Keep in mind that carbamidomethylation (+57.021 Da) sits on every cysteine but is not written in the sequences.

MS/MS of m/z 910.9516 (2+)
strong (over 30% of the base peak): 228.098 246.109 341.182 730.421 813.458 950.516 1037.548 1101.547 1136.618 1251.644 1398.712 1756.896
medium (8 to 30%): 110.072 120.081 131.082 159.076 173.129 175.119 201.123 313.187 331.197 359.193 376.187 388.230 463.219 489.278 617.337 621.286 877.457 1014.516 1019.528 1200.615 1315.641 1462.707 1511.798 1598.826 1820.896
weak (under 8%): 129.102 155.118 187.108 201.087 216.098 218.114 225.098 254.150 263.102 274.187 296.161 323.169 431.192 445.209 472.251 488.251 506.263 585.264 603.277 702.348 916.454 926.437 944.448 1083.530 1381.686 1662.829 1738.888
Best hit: SASIFDVSHM[Oxidation]LQTNVR
Certainty: very strong
Other candidates: none
Modified residues: oxidation on M10 | Chemical formula: C77H125N23O26S | Mass error: -0.0 ppm | Backbone bonds with an ion: 14 of 15 | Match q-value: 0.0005 | Residues whose order the peaks leave open: S1-A2
Ion assignments: 175.12 (y1); 274.19 (y2); 388.23 (y3); 489.28 (y4); 617.34 (y5); 730.42 (y6); 877.46 (y7); 1014.52 (y8); 1101.55 (y9); 1200.62 (y10); 1315.64 (y11); 1462.71 (y12); 1662.83 (y14); 159.08 (b2); 246.11 (b3); 359.19 (b4); 506.26 (b5); 621.29 (b6); 944.45 (b9); 472.25 (y4-NH3); 813.46 (y7-CH4SO); 950.52 (y8-CH4SO); 1037.55 (y9-CH4SO); 1083.53 (y9-H2O); 1136.62 (y10-CH4SO); 1251.64 (y11-CH4SO); 1398.71 (y12-CH4SO); 1511.80 (y13-CH4SO); 1598.83 (y14-CH4SO); 228.10 (b3-H2O); 341.18 (b4-H2O); 488.25 (b5-H2O); 603.28 (b6-H2O); 702.35 (b7-H2O); 926.44 (b9-H2O); 131.08 (a2); 218.11 (a3); 331.20 (a4); 916.45 (a9); 1820.90 (p); 173.13 (internal SI-CO); 187.11 (internal VS); 201.12 (internal SI); 216.10 (internal TN); 225.10 (internal SH); 263.10 (internal FD); 376.19 (internal IFD); 463.22 (internal SIFD); 110.07 (immonium H); 120.08 (immonium F)

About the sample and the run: The study covers Spodoptera frugiperda and Trichoplusia ni. The digest was prepared with trypsin. These are deconvoluted peaks, so an ion of higher charge, the precursor included, can appear at its 1+ m/z.